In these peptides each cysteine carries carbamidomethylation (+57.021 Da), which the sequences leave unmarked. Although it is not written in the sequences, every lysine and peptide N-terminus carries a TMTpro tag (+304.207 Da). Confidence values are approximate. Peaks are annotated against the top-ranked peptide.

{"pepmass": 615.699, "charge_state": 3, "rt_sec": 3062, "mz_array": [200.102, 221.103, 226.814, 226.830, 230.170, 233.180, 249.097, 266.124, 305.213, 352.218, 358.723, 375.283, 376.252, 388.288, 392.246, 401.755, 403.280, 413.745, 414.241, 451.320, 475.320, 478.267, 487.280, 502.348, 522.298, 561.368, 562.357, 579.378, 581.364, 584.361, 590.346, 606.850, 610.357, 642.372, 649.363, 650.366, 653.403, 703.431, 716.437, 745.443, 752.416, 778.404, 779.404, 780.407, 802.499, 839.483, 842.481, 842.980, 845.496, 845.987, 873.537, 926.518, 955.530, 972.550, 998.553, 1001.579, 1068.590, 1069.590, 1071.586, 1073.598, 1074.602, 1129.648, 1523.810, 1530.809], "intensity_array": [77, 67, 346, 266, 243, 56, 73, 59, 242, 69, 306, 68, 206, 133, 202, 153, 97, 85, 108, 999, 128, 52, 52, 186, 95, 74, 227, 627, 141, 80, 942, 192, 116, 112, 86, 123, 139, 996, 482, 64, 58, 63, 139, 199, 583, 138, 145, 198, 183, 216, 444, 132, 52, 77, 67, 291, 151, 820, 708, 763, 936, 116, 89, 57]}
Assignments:
m/z 451.320: y1 +K
m/z 579.378: y2 +Q
m/z 716.437: y3 +H
m/z 358.723: y3++
m/z 972.550: y5 +QQ
m/z 522.298: y6++ +A
m/z 376.252: b1 +A
m/z 475.320: b2 +V
m/z 590.346: b3 +D
m/z 703.431: b4 +L
m/z 802.499: b5 +V
m/z 873.537: b6 +A
m/z 1129.648: b8 +QQ
m/z 561.368: y2-H2O
m/z 414.241: y4-NH3++
m/z 955.530: y5-NH3
m/z 478.267: y5-NH3++
m/z 562.357: a3
m/z 200.102: AQ internal
m/z 266.124: QH internal
m/z 305.213: cleaved tag
ID: AVDLVAQQHQK
Confidence in the match: confident
Close rivals: none found
Calculated monoisotopic mass: 1844.0765 Da
Intensity explained: 45%
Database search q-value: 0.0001
Order not shown by the fragments: none

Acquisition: Cleaved with trypsin. Spectra were acquired on Orbitrap Fusion Lumos.